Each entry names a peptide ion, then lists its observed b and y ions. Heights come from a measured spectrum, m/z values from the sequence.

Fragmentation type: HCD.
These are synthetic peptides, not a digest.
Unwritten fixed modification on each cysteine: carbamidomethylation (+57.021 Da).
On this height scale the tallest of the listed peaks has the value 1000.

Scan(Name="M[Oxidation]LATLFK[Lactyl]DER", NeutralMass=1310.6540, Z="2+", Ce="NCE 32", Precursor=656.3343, mzs=[175.119, 261.127, 980.505, 766.373, 1051.542, 304.162, 332.164, 879.457, 419.188, 619.305, 433.212, 546.296, 893.480, 383.690, 440.232, 1164.626], intensities=[1000, 892, 867, 710, 683, 585, 560, 283, 209, 151, 107, 104, 65, 63, 46, 10], ann=["y1", "b2", "y7", "y5", "y8", "y2", "b3", "y6", "y3", "y4", "b4", "b5", "b7", "y5^2+", "y6^2+", "y9"])

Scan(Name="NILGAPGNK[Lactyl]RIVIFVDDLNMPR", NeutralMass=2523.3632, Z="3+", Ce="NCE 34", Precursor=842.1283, mzs=[228.134, 341.218, 1092.583, 1149.125, 175.119, 272.172, 623.351, 1205.667], intensities=[1000, 380, 168, 117, 114, 51, 35, 28], ann=["b2", "b3", "y19^2+", "y20^2+", "y1", "y2", "b7", "y21^2+"])

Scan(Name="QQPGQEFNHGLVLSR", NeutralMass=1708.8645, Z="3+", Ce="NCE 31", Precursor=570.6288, mzs=[727.381, 650.344, 644.409, 175.119, 678.855, 257.124, 474.303, 562.249, 262.151, 375.235, 587.388, 448.259, 1042.579, 781.468, 391.238, 895.511, 586.315, 1171.622, 724.868, 354.177, 411.199, 521.793, 929.411, 668.326, 768.384], intensities=[1000, 438, 384, 334, 274, 207, 191, 172, 167, 150, 142, 133, 127, 123, 118, 96, 82, 50, 29, 24, 17, 13, 11, 4, 3], ann=["y13^2+", "y11^2+", "y6", "y1", "y12^2+", "b2", "y4", "b10^2+", "y2", "y3", "y5", "y8^2+", "y9", "y7", "y7^2+", "y8", "y10^2+", "y10", "b13^2+", "b3", "b4", "y9^2+", "b8", "b12^2+", "b14^2+"])

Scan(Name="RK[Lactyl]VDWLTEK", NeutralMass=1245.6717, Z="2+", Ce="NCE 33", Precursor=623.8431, mzs=[571.320, 757.399, 870.483, 147.113, 377.203, 1100.573, 971.531, 276.155, 676.366, 486.269, 490.287, 379.203, 456.293, 890.462, 435.745, 357.224, 1090.578], intensities=[1000, 761, 638, 537, 440, 384, 279, 274, 217, 90, 71, 67, 65, 28, 27, 26, 19], ann=["b4", "b5", "b6", "y1", "y3", "b8", "b7", "y2", "y5", "b7^2+", "y4", "b5^2+", "b3", "y7", "b6^2+", "b2", "y8"])

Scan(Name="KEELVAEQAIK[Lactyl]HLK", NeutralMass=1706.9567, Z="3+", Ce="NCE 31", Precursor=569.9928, mzs=[147.113, 781.493, 258.145, 260.197, 597.372, 397.256, 670.377, 710.456, 599.340, 799.420, 455.279, 790.438, 909.552, 391.250, 355.732, 998.515, 555.319, 1038.594, 556.303, 1109.631, 1321.784, 1208.700, 927.478], intensities=[1000, 714, 680, 617, 526, 458, 427, 275, 265, 242, 227, 202, 199, 196, 169, 154, 130, 107, 93, 81, 53, 45, 43], ann=["y1", "y6", "b2", "y2", "y4", "y3", "b6", "y5", "b5", "b7", "y7^2+", "y13^2+", "y7", "y6^2+", "y5^2+", "b9", "y9^2+", "y8", "b10^2+", "y9", "y11", "y10", "b8"])

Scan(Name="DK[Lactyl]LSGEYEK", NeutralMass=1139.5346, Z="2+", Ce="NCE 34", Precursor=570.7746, mzs=[825.399, 712.315, 316.150, 439.219, 625.283, 276.155, 147.113, 429.234, 568.261, 513.261, 702.330, 413.203, 1025.515], intensities=[1000, 967, 664, 245, 224, 152, 150, 124, 52, 25, 22, 11, 8], ann=["y7", "y6", "b2", "y3", "y5", "y2", "y1", "b3", "y4", "y8^2+", "b6", "y7^2+", "y8"])

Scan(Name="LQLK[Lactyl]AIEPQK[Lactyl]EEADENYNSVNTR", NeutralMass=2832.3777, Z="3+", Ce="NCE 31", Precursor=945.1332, mzs=[739.471, 242.150, 390.210, 690.353, 555.350, 175.119, 1211.529, 626.387, 868.514, 576.310, 1282.566, 967.459, 853.416, 1096.502, 276.167, 355.234, 1411.608, 489.278, 1540.651, 983.443, 427.212, 934.917, 1740.767, 647.374, 1093.625, 1293.741, 1072.523, 1140.025, 1965.878, 1222.595, 547.316], intensities=[1000, 999, 980, 816, 705, 703, 647, 552, 536, 514, 514, 482, 463, 448, 402, 398, 375, 349, 272, 272, 177, 106, 96, 92, 55, 42, 37, 32, 21, 16, 8], ann=["b6", "b2", "y3", "y6", "b4", "y1", "y10", "b5", "b7", "y5", "y11", "y8", "y7", "y9", "y2", "b3", "y12", "y4", "y13", "y16^2+", "y7^2+", "y15^2+", "y14", "b10^2+", "b9", "b10", "b17^2+", "y19^2+", "y16", "b20^2+", "b9^2+"])